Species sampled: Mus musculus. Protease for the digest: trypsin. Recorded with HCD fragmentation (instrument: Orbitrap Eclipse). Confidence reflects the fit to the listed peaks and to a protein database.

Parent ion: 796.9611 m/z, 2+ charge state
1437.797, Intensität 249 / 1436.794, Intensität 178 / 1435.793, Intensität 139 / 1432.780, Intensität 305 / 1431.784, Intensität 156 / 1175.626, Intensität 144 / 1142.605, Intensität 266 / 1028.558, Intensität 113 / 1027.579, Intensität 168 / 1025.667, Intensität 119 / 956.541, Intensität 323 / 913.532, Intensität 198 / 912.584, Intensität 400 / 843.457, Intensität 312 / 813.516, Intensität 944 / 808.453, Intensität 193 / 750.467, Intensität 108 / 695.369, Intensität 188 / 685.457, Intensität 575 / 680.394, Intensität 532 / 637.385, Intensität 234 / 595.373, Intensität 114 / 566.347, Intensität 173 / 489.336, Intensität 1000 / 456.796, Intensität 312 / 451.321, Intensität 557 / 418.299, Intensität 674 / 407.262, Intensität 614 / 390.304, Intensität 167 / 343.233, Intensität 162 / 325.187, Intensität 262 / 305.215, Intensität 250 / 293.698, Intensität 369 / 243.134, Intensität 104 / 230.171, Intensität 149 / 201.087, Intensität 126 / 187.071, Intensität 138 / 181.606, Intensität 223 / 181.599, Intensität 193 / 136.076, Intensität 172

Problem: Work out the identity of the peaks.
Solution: [(451.321, "y1"), (566.347, "y2"), (637.385, "y3"), (750.467, "y4"), (913.532, "y5"), (1028.558, "y6"), (1175.626, "y7"), (418.299, "b1"), (680.394, "b3"), (843.457, "b4"), (956.541, "b5"), (1027.579, "b6"), (1142.605, "b7"), (390.304, "a1"), (136.076, "imm(Y)"), (305.215, "tag ion")]

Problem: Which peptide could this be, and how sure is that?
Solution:
1. (tmtpro)-LFDYLADK(tmtpro) (very strong, 99%)

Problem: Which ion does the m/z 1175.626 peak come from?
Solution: The peak at m/z 1175.626 is assigned to y7, which represents the last 7 residues (FDYLADK), charge 1+.

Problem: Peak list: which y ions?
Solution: y1, y2, y3, y4, y5, y6 and y7.

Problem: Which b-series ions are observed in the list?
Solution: b1, b3, b4, b5, b6 and b7.